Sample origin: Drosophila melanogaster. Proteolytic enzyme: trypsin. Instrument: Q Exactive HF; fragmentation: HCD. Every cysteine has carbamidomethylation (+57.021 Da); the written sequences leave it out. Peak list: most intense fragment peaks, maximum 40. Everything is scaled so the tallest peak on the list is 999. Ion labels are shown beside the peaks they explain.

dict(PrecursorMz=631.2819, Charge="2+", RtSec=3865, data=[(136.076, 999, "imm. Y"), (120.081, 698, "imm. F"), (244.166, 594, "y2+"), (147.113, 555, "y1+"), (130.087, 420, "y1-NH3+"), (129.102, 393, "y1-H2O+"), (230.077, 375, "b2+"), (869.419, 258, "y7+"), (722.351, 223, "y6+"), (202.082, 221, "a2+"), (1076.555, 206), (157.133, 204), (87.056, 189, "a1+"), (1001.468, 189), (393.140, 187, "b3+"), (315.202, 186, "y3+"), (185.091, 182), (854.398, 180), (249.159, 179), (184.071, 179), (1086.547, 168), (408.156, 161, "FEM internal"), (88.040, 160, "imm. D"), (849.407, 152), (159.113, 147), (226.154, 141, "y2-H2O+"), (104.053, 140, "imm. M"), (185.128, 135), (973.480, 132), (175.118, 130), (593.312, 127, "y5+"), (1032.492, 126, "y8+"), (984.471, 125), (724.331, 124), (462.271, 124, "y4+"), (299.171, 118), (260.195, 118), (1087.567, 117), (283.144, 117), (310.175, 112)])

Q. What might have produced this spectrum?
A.
1) NDYFEMFAPK: confident

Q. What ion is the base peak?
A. m/z 136.076 corresponds to imm. Y, i.e. the immonium ion of tyrosine.

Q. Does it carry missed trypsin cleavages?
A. Count: 0.

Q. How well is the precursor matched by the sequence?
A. The calculated m/z is 631.2815, so the error is +0.6 ppm.

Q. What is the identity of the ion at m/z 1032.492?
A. The signal at m/z 1032.492 corresponds to y8+, namely the last 8 residues (YFEMFAPK), charge 1+.